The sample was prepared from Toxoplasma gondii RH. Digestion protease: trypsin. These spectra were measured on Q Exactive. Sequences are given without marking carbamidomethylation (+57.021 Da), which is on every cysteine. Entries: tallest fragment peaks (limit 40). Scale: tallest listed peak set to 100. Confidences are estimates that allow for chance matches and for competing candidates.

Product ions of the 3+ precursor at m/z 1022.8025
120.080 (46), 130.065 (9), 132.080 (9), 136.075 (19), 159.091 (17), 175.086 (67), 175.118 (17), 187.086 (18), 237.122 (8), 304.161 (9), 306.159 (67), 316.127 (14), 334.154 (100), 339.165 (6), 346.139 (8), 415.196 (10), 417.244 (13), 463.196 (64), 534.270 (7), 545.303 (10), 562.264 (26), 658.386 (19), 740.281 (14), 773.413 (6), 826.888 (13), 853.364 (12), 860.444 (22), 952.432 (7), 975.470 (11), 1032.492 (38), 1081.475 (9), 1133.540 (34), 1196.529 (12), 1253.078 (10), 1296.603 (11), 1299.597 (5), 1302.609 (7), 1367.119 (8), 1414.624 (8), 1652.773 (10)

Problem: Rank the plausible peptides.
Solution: FWEVISDEHGVDPTGTYTGDSDLQLER - 99%

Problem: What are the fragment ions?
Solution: 175.118 y1, 304.161 y2, 417.244 y3, 545.303 y4, 658.386 y5, 773.413 y6, 860.444 y7, 975.470 y8, 1032.492 y9, 1133.540 y10, 1296.603 y11, 1652.773 y15, 826.888 y15²⁺, 1196.529 y22²⁺, 1253.078 y23²⁺, 1302.609 y24²⁺, 1367.119 y25²⁺, 334.154 b2, 463.196 b3, 562.264 b4, 1299.597 b11, 1414.624 b12, 306.159 a2, 534.270 a4, 316.127 internal WE, 415.196 internal WEV, 120.080 F immonium, 136.075 Y immonium, 159.091 W immonium

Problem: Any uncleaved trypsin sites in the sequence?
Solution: No missed cleavages.

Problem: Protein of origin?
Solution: Tubulin beta chain (BN1205_052280, B9PYN1), residues 20 to 46.

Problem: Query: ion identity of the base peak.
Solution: You are looking at b2 at m/z 334.154, which corresponds to the first 2 residues (FW), charge 1+.

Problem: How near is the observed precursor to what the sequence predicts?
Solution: The m/z should be 1022.8036 in theory, so the error is -1.1 ppm.